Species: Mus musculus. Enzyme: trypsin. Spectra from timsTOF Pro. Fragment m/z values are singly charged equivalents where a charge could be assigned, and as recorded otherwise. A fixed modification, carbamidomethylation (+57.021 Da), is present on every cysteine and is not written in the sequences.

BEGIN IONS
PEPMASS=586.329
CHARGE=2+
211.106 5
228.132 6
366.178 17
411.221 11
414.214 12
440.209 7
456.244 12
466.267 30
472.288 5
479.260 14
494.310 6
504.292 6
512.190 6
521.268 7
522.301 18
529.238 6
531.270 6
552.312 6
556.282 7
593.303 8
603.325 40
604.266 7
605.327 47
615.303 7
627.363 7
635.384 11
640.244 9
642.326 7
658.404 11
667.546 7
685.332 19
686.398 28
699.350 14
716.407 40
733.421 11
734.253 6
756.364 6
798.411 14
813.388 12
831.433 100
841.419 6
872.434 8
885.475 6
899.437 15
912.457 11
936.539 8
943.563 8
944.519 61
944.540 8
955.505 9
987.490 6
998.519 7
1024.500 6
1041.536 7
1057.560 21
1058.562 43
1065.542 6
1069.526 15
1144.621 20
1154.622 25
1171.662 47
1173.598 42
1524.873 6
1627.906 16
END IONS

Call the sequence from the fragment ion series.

The precursor appears at m/z 586.329 with charge 2+; its neutral mass is 1170.643 Da.

y series from the C-terminal end, starting value H2O + H+ (19.018):
y? 466.267: +447.249 = residues left unassigned
y? 603.325: +137.058 = H
y? 716.407: +113.082 = L/I
y? 831.433: +115.026 = D
y? 944.519: +113.086 = L/I
y? 1058.562: +114.043 = N
The whole peptide (MH+) lies 113.09 above the last y ion, matching L/I

Here is the b series, read from the N-terminus and starting from a proton (1.007):
b2 228.132: +227.125 = a gap consistent with A + R, or L/I + N, or Q + V
b4 456.244: +228.112 = a gap consistent with D + L/I, or E + V, or M + P

The steps fix LNLDLH[447.249 Da], where a mass stands for residues that they leave open. Each L may be isoleucine.

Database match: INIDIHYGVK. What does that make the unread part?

Gap 447.249 -> YGVK (447.248)
Calculated mass 1170.640 Da; observed 1170.643 Da.

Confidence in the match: 0.99
Explained peaks:
* 211.106 = b2-NH3
* 228.132 = b2
* 366.178 = internal DIH
* 414.214 = internal IHY
* 456.244 = b4
* 466.267 = y4
* 479.260 = internal IDIH
* 521.268 = y9-NH3++
* 529.238 = internal DIHY
* 603.325 = y5
* 716.407 = y6
* 831.433 = y7
* 944.519 = y8
* 1041.536 = y9-NH3
* 1058.562 = y9